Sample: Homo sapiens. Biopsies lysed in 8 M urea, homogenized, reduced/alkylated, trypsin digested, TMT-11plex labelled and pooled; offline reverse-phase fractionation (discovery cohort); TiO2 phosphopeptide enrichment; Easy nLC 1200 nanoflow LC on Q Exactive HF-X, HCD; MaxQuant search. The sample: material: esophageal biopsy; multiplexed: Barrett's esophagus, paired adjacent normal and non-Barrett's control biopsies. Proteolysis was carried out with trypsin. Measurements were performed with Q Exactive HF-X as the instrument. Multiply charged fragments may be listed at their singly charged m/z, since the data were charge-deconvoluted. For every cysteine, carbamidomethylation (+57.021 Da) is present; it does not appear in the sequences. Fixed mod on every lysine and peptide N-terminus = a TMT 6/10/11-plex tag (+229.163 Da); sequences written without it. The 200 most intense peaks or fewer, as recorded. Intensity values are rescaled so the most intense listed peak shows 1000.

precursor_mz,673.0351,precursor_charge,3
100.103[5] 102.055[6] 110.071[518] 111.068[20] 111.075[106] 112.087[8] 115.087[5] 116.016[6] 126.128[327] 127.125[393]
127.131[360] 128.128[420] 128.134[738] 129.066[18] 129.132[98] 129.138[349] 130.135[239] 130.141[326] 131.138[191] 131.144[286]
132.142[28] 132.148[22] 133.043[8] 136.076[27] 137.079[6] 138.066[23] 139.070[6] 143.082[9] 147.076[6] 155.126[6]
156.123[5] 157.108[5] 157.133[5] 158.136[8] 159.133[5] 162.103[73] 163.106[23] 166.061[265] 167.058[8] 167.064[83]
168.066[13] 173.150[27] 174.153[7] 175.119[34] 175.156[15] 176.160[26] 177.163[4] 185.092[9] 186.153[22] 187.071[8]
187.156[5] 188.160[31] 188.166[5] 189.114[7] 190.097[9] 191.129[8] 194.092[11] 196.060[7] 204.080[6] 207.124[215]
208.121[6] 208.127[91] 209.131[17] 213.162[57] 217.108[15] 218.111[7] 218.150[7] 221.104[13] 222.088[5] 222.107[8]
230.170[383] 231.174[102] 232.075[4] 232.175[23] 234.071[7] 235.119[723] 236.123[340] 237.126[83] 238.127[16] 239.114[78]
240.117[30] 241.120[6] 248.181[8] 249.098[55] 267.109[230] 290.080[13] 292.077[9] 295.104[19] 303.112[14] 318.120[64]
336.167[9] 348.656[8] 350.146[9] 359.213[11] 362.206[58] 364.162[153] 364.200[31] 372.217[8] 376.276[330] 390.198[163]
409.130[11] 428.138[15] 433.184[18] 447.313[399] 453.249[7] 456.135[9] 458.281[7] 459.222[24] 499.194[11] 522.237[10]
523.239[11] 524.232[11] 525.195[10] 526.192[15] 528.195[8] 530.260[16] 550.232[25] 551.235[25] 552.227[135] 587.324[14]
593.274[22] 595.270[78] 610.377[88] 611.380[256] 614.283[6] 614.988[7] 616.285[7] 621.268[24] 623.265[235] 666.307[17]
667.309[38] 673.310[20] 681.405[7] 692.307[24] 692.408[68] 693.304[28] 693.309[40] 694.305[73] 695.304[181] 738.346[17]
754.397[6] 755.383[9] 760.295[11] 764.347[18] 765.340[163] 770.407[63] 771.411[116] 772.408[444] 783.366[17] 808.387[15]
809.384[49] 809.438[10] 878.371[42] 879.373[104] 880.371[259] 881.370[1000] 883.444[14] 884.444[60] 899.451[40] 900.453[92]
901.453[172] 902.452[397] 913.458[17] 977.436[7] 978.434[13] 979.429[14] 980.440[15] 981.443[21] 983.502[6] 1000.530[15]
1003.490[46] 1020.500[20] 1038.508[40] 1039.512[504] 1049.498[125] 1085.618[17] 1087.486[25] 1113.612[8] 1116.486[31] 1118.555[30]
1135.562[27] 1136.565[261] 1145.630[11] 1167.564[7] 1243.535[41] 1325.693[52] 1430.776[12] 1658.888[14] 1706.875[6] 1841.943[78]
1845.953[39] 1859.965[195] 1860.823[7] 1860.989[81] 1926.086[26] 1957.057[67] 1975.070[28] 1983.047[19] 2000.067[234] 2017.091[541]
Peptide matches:
1. EVEREQLPDKCR (good)
Matched intensity: 32% | Taxon: Homo sapiens | Precursor neutral mass: 2016.083 Da | Order not shown by the fragments: P8-D9, K10-C11
What each peak is: y1 at 175.12, y3 at 692.41, y7 at 1145.63, y9 at 1430.78, y11 at 1658.89, b1 at 359.21, b2 at 458.28, b3 at 587.32, b4(2+) at 372.22, b6 at 1000.53, b7 at 1113.61, b9 at 1325.69, y1-18 at 157.11, y2-17 at 318.12, y10-18(2+) at 771.41, b6-17 at 983.50, a7 at 1085.62, p at 2017.09, Imm-E at 102.06, Imm-R-17 at 112.09, Imm-C(cam) at 133.04, tag ion at 230.17, tag reporter at 126.13, tag reporter at 127.13, tag reporter at 127.13, tag reporter at 128.13, tag reporter at 128.13, tag reporter at 129.13, tag reporter at 129.14, tag reporter at 130.14, tag reporter at 130.14, tag reporter at 131.14, tag reporter at 131.14, tag reporter isotope at 132.14, tag reporter isotope at 132.15, tag ion isotope at 231.17, tag ion 2nd isotope at 232.18